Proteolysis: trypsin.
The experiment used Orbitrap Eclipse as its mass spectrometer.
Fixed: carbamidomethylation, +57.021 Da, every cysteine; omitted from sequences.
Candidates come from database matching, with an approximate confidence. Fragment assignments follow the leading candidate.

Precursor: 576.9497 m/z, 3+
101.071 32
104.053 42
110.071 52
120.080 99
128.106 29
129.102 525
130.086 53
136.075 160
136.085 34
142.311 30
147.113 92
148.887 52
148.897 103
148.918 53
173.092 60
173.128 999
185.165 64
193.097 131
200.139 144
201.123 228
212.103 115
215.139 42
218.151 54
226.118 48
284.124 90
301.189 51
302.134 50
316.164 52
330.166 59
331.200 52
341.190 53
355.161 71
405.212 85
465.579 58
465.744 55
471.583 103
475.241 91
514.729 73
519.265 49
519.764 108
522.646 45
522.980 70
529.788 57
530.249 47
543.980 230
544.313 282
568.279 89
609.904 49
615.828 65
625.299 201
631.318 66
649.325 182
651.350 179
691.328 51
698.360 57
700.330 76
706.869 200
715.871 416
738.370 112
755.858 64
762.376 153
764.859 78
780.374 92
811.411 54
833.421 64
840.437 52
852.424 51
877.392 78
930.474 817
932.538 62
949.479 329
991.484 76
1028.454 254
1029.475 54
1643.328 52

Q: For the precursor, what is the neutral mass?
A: From (m/z − 1.00728) × 3 we get 1727.827 Da.

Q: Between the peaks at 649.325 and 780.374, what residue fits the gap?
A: That is a gap of 131.049, so it matches methionine (M) (residue mass 131.040).

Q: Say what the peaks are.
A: y1 +K at 147.113 | y4 +GSN at 405.212 | y5 +Y at 568.279 | y6 +G at 625.299 | y7 +I at 738.370 | y8 +N at 852.424 | y9 +P at 949.479 | y9++ at 475.241 | b6 at 649.325 | b7 +M at 780.374 | b9 +PN at 991.484 | b13++ at 691.328 | y1-H2O at 129.102 | y1-NH3 at 130.086 | b3-NH3 at 316.164 | b6-H2O at 631.318 | imm(M) at 104.053 | imm(F) at 120.080 | imm(Y) at 136.075

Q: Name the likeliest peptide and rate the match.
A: {"FKGTNTMPNIGYGSNK": "99%"}

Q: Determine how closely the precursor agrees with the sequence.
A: That is an error of -1.6 ppm, since the calculated m/z is 576.9506.

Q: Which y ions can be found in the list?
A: y1, y4, y5, y6, y7, y8 and y9.

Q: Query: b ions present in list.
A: b6, b7, b9 and b13.